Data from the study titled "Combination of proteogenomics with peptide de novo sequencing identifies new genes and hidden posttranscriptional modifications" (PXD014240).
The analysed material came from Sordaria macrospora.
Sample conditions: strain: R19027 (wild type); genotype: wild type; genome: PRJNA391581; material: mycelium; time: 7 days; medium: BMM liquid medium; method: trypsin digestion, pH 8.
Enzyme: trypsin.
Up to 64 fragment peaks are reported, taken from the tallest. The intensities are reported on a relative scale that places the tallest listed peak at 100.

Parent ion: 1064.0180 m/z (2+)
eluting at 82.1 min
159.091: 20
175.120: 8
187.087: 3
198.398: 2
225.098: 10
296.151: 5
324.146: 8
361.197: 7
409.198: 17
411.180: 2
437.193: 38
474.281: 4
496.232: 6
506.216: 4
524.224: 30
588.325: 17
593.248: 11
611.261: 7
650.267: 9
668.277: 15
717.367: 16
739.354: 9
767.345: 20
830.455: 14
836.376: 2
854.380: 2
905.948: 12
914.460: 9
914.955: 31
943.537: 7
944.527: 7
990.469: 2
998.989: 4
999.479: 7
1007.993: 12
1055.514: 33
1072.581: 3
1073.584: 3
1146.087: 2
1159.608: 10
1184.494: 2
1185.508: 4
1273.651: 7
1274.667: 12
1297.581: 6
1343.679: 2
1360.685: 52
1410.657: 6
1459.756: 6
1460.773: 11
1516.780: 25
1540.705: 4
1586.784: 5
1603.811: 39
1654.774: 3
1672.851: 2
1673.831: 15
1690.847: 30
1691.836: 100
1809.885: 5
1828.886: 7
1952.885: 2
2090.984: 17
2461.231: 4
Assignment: (ac)-AWHSSGVSNSELIENLWR
Assignment confidence: very strong, 99%
Formula: C94H139N27O30; Calculated mass: 2126.0181 Da; Precursor error: +1.6 ppm; Cleavages seen: 16 of 17; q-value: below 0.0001; Source protein: protein-L-isoaspartate(D-aspartate) O-methyltransferase (SMACR_07566, A0A8S8ZZR7); Location: 2-19; Observed mass: 2126.021 Da
Identified fragments:
159.091: 20 [imm(W)]
175.120: 8 [y1]
187.087: 3 [n/a]
198.398: 2 [n/a]
225.098: 10 [int(HS)]
296.151: 5 [int(WH-CO)]
324.146: 8 [int(WH)]
361.197: 7 [y2]
409.198: 17 [a3]
411.180: 2 [int(WHS)]
437.193: 38 [b3]
474.281: 4 [y3]
496.232: 6 [a4]
506.216: 4 [b4-H2O]
524.224: 30 [b4]
588.325: 17 [y4]
593.248: 11 [b5-H2O]
611.261: 7 [b5]
650.267: 9 [b6-H2O]
668.277: 15 [b6]
717.367: 16 [y5]
739.354: 9 [a7]
767.345: 20 [b7]
830.455: 14 [y6]
836.376: 2 [b8-H2O]
854.380: 2 [b8]
905.948: 12 [y16-NH3^2]
914.460: 9 [y16^2]
914.955: 31 [n/a]
943.537: 7 [y7]
944.527: 7 [n/a]
990.469: 2 [n/a]
998.989: 4 [y17-NH3^2]
999.479: 7 [n/a]
1007.993: 12 [n/a]
1055.514: 33 [parent-NH3^2]
1072.581: 3 [y8]
1073.584: 3 [y8 M+1]
1146.087: 2 [n/a]
1159.608: 10 [y9]
1184.494: 2 [b11]
1185.508: 4 [n/a]
1273.651: 7 [y10]
1274.667: 12 [n/a]
1297.581: 6 [b12]
1343.679: 2 [y11-NH3]
1360.685: 52 [y11]
1410.657: 6 [b13]
1459.756: 6 [y12]
1460.773: 11 [n/a]
1516.780: 25 [y13]
1540.705: 4 [n/a]
1586.784: 5 [y14-NH3]
1603.811: 39 [y14]
1654.774: 3 [n/a]
1672.851: 2 [y15-H2O]
1673.831: 15 [y15-NH3]
1690.847: 30 [y15]
1691.836: 100 [n/a]
1809.885: 5 [y16-H2O]
1828.886: 7 [n/a]
1952.885: 2 [b17]
2090.984: 17 [n/a]
2461.231: 4 [n/a]